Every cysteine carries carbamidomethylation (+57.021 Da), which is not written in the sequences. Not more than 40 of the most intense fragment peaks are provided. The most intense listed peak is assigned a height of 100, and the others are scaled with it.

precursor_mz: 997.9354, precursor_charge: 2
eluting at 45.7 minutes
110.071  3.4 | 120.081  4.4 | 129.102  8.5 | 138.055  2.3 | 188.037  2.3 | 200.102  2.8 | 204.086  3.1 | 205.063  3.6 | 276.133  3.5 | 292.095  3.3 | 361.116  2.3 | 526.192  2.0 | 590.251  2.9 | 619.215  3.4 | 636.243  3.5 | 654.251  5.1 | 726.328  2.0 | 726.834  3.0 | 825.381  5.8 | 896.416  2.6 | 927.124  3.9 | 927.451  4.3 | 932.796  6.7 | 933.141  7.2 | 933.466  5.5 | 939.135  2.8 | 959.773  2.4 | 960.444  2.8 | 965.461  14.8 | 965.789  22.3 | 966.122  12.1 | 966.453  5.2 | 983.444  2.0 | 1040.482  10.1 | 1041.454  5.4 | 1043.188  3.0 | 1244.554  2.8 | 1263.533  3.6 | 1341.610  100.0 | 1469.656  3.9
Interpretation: GM[Oxidation]SSFQPGFGSAGGSNTFSR
Confidence in the match: 0.90
Lower-ranked matches: n/a
Modifications: oxidation on M2; Formula: C84H123N25O30S; Theoretical neutral mass: 1993.8588 Da; Matched intensity: 53%; Backbone bonds with an ion: 8 of 19; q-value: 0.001; Source protein: Keratin, type II cytoskeletal 8 (Krt8, P11679); Residues: 444-463
Fragment annotation:
- immonium F, 120.08
- b2, 205.06
- int(FQ), 276.13
- b3, 292.10
- b4-H2O, 361.12
- b5, 526.19
- b6-CH4SO, 590.25
- b6-H2O, 636.24
- b6, 654.25
- y15-H2O²⁺, 726.33
- y15-H2O²⁺ 13C, 726.83
- y8, 825.38
- y9, 896.42
- y10, 983.44
- y13, 1244.55
- y14, 1341.61
- y15, 1469.66

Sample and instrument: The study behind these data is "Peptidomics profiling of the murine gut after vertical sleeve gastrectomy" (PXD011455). In terms of species, the sample is from Mus musculus. Sample conditions: extract: 80% acetonitrile supernatant, HLB solid phase extraction, reduced and alkylated peptides. Take into account that no protease digestion was applied to these peptides. Recorded on Q Exactive.